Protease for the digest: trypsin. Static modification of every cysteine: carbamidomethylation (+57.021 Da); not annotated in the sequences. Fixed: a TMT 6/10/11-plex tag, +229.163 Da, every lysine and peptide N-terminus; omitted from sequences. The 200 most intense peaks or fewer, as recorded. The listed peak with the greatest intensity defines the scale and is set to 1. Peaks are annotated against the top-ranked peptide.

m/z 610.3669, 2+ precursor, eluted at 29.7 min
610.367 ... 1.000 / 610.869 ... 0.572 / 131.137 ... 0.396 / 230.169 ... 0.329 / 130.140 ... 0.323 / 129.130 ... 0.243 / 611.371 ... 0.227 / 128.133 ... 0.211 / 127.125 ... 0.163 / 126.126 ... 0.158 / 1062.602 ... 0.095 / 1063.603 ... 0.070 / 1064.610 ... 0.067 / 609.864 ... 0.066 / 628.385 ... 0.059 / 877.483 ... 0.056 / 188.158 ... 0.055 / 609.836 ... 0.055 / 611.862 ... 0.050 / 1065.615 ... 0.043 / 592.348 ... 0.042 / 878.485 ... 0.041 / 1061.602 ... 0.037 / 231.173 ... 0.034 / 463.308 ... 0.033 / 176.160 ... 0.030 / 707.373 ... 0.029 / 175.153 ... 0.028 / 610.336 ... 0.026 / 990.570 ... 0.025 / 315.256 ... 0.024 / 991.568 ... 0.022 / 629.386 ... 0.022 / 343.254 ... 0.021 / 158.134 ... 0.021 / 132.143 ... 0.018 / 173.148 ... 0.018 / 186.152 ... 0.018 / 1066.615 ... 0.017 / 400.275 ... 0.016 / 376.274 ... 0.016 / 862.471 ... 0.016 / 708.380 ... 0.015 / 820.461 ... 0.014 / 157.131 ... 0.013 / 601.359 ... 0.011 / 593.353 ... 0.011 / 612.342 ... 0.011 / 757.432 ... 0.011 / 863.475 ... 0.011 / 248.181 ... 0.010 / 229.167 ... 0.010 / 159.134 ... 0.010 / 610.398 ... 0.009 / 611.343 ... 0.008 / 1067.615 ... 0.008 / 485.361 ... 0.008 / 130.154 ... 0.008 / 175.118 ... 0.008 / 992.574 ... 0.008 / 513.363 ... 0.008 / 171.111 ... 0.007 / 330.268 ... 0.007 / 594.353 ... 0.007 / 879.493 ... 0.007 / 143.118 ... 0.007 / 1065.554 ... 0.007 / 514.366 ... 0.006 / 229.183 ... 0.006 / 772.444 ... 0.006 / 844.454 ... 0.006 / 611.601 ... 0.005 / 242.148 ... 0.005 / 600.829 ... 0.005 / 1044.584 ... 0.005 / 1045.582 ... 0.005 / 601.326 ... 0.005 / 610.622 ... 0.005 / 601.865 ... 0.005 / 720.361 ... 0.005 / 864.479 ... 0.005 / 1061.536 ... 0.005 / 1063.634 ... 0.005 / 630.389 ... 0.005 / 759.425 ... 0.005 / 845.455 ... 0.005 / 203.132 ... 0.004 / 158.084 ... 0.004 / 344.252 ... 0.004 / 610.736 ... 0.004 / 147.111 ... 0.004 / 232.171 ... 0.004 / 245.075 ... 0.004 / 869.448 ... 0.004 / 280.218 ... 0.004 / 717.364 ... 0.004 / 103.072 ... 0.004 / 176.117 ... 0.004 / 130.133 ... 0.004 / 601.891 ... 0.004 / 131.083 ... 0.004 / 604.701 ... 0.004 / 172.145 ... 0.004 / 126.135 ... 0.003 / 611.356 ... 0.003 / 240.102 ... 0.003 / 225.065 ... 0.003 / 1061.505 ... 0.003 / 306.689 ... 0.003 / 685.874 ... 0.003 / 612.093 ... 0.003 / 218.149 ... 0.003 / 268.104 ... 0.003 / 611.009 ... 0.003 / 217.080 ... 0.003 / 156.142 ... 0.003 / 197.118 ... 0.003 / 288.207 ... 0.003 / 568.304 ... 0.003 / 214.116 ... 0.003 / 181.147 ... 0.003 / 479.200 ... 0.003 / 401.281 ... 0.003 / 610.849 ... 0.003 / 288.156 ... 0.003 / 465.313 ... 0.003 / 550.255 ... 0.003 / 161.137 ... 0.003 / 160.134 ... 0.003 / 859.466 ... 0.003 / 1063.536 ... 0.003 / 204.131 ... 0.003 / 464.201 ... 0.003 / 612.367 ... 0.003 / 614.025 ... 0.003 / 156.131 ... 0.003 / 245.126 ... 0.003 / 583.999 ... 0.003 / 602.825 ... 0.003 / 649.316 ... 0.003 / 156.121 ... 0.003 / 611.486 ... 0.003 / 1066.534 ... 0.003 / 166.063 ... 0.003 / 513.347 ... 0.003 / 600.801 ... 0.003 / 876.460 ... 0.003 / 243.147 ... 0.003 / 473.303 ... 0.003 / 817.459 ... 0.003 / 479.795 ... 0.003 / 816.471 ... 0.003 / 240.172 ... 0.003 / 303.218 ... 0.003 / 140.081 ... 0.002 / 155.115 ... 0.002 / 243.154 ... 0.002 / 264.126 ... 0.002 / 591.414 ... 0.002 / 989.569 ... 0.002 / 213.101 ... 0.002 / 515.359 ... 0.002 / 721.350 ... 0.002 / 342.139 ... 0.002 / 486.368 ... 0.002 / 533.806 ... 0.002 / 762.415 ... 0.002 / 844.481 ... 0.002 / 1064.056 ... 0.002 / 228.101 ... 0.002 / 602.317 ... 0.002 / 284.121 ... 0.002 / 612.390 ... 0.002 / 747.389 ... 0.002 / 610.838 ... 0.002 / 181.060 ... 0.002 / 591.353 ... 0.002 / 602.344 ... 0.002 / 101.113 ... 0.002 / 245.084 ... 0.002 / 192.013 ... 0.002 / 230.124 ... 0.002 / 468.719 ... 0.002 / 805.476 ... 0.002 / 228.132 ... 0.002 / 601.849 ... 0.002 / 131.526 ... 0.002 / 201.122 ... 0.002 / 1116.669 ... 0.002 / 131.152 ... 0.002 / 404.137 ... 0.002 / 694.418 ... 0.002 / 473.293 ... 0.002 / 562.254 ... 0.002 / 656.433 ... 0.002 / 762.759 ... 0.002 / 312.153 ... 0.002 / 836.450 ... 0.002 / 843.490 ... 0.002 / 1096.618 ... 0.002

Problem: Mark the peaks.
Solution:
376.274  y_1 +K
463.308  y_2 +S
592.348  y_3 +E
707.373  y_4 +D
820.461  y_5 +I
877.483  y_6 +G
343.254  b_1 +L
400.275  b_2 +G
513.363  b_3 +I
628.385  b_4 +D
757.432  b_5 +E
844.454  b_6 +S
859.466  y_6-18
315.256  a_1
485.361  a_3
816.471  a_6
601.359  precursor-18^2+
601.849  precursor-17^2+
610.367  precursor^2+
230.169  whole tag
126.126  tag reporter
126.135  tag reporter
127.125  tag reporter
128.133  tag reporter
129.130  tag reporter
130.133  tag reporter
130.140  tag reporter
131.137  tag reporter
131.152  tag reporter
231.173  whole tag isotope
401.281  b_2 isotope
486.368  a_3 isotope
593.353  y_3 isotope
594.353  y_3 2nd isotope
601.865  precursor-18^2+ isotope
629.386  b_4 isotope
630.389  b_4 2nd isotope
708.380  y_4 isotope
845.455  b_6 isotope
878.485  y_6 isotope
879.493  y_6 2nd isotope

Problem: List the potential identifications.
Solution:
- LGIDESK (confidence 0.99)

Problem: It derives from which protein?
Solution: acetyl-CoA C-acyltransferase (HaLaN_04395, A0A699YQV7, Haematococcus lacustris), residues 468 to 474 (not unique: other genes encoding it, 1).

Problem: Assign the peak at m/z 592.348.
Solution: m/z 592.348 corresponds to y_3, i.e. the last 3 residues (ESK), charge 1+.